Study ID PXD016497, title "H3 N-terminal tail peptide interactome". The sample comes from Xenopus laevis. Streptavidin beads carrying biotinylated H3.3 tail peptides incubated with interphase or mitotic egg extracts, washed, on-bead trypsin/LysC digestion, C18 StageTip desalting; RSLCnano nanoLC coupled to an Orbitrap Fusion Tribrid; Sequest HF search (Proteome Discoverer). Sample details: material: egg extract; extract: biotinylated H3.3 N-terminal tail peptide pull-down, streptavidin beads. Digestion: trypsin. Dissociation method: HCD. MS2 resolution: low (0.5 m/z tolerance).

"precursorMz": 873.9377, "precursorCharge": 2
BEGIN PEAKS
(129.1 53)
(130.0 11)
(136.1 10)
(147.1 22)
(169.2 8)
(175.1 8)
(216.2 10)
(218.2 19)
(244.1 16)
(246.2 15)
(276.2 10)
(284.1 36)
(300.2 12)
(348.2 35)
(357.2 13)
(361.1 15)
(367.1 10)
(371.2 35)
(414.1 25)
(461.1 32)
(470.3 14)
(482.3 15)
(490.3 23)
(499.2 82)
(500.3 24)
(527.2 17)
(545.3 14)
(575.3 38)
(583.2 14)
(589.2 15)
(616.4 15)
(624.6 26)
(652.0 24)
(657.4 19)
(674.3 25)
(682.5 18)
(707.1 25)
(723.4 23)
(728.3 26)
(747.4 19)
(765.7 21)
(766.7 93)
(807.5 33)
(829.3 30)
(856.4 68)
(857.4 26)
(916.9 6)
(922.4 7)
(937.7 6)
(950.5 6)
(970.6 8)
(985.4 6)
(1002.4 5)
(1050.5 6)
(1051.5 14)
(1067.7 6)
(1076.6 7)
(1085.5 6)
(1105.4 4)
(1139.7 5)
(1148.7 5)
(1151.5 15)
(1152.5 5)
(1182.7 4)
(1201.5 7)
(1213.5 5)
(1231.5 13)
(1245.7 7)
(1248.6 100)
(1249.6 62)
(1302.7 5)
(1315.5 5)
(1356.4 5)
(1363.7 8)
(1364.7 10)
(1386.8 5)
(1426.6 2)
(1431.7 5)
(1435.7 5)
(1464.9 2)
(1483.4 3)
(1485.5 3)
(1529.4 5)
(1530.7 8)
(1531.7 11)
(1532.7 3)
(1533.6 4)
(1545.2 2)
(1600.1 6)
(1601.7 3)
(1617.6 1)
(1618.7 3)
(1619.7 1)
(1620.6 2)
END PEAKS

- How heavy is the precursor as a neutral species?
  1745.861 Da, calculated as (m/z − 1.00728) × 2.

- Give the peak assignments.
  - y1, 147.1
- y2, 218.2
- y7, 807.5
- y9, 1050.5
- y10, 1151.5
- y11, 1248.6
- y12, 1363.7
- y12 2+, 682.5
- y14, 1531.7
- y14 2+, 766.7
- y15, 1618.7
- b2, 216.2
- b5, 499.2
- b11, 1201.5
- b12, 1302.7
- b12 2+, 652.0
- y1-H2O, 129.1
- y3-NH3, 300.2
- y11-NH3, 1231.5
- y15-NH3, 1601.7
- b4-NH3, 367.1
- b5-NH3, 482.3
- b5 M+1, 500.3
- y10 M+1, 1152.5
- y11 M+1, 1249.6
- y14 M+1, 1532.7
- y15 M+1, 1619.7

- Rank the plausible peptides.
  KSPADPTQDFNTQVAK (99%)

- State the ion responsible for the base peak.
  The signal at m/z 1248.6 corresponds to y11, namely the last 11 residues (PTQDFNTQVAK), charge 1+.

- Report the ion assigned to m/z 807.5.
  The peak at m/z 807.5 belongs to y7, i.e. the last 7 residues (FNTQVAK), charge 1+.